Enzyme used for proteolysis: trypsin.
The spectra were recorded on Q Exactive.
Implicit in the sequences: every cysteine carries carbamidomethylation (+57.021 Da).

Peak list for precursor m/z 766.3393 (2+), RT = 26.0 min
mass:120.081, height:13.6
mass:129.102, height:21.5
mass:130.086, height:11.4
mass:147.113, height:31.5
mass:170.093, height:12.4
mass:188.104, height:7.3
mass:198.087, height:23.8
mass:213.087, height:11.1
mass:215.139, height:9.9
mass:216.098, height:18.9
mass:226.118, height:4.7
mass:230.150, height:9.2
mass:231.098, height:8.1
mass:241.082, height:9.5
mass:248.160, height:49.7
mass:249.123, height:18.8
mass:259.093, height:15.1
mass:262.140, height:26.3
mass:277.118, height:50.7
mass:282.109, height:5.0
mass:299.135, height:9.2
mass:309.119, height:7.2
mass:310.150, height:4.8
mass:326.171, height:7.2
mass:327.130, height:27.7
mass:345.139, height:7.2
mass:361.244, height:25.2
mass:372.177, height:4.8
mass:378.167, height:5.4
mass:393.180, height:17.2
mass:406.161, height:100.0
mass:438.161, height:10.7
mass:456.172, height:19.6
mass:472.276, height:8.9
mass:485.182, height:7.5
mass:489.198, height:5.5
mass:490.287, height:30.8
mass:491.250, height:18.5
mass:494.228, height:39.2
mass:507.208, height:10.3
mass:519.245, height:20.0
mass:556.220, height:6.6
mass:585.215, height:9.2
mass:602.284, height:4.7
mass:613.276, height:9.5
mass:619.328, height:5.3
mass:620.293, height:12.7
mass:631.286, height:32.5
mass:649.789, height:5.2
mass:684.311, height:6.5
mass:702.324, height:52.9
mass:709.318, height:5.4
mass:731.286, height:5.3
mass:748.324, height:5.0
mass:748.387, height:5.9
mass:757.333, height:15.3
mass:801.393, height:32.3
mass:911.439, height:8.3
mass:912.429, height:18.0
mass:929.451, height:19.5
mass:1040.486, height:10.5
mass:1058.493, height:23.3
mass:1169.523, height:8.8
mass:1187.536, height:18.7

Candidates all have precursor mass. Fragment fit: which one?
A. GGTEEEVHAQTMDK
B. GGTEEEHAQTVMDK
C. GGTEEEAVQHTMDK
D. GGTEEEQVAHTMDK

GGTEEEQVAHTMDK, labeled D.

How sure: very high, 99%
Ions assigned: 702.324 [y6+], 494.228 [y4+], 631.286 [y5+], 801.393 [y7+], 147.113 [y1+], 327.130 [b4-H2O+], 262.140 [y2+], 198.087 [b3-H2O+], 1058.493 [y9+], 129.102 [y1-H2O+], 456.172 [b5-H2O+], 929.451 [y8+], 216.098 [b3+], 1187.536 [y10+], 912.429 [y8-NH3+], 393.180 [y3+], 757.333 [precursor-H2O++], 259.093 [internal EE], 130.086 [y1-NH3+], 213.087 [internal TE-H2O], 1040.486 [y9-H2O+], 613.276 [y5-H2O+], 241.082 [internal EE-H2O], 585.215 [b6-H2O+], 1169.523 [y10-H2O+], 911.439 [y8-H2O+], 231.098 [internal TE], 485.182 [internal HTMD], 188.104 [a3+], 345.139 [b4+], 684.311 [y6-H2O+], 709.318 [y12++], 731.286 [b7+], 649.789 [y11-H2O++], 310.150 [internal AHT]